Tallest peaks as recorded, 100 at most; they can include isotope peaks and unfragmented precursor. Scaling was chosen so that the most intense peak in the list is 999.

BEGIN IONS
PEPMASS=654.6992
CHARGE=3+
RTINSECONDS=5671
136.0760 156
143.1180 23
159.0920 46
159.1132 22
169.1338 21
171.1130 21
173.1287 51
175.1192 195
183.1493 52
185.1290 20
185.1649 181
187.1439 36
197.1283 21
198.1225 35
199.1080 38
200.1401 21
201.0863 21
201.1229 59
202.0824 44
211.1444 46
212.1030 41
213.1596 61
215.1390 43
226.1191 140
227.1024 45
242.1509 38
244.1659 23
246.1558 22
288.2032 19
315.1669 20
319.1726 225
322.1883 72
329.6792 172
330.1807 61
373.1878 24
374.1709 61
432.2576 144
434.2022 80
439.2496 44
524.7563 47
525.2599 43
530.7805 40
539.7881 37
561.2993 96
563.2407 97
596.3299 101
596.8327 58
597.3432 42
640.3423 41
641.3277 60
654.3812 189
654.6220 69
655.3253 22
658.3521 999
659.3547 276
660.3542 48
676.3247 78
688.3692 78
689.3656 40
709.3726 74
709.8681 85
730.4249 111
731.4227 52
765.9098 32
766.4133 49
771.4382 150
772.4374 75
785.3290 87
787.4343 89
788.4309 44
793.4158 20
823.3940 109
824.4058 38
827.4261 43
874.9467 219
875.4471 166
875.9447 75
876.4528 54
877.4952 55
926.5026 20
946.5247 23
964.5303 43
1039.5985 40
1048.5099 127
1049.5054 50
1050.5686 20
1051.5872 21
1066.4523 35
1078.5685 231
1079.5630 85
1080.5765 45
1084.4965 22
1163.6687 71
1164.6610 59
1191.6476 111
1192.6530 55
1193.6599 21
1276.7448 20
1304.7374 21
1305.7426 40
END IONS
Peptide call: LRLPSYFSNLLPEGSLR 0.99
Modified residues: none
Formula: C90H144N24O25
Calculated monoisotopic mass: 1961.0734 Da
Matched intensity: 51%
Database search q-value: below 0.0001
Source protein: HipA-like protein (MXAN_0097, Q1DG43)
Observed mass: 1961.076 Da
Order taken from the database: L1-Y6, G14-S15
What each peak is:
658.3521	y6
659.3547	y6 13C
1078.5685	b9
175.1192	y1
329.6792	y6²⁺
136.0760	Imm-Y
771.4382	y7
432.2576	y4
730.4249	b6
1191.6476	b10
596.3299	b10²⁺
561.2993	y5
1079.5630	b9 13C
772.4374	y7 13C
330.1807	y6²⁺ 13C
641.3277	y6-NH3
201.1229	internal SL
596.8327	b10²⁺ 13C
1192.6530	b10 13C
877.4952	b7
731.4227	b6 13C
183.1493	internal LP-CO
173.1287	internal SL-CO
660.3542	y6 13C2
211.1444	internal LP
227.1024	internal PE
439.2496	b7²⁺
202.0824	internal SN
964.5303	b8
640.3423	y6-H2O
530.7805	b9-H2O²⁺
199.1080	internal PE-CO
539.7881	b9²⁺
1193.6599	b10 13C2
1304.7374	b11
1276.7448	a11
1050.5686	a9
315.1669	internal SNL
288.2032	y2

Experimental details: Sample from Myxococcus xanthus DK 1622. Sample details: strain: DK1622 derivative. Protein digestion was performed with trypsin. The mass spectrometer was Q Exactive.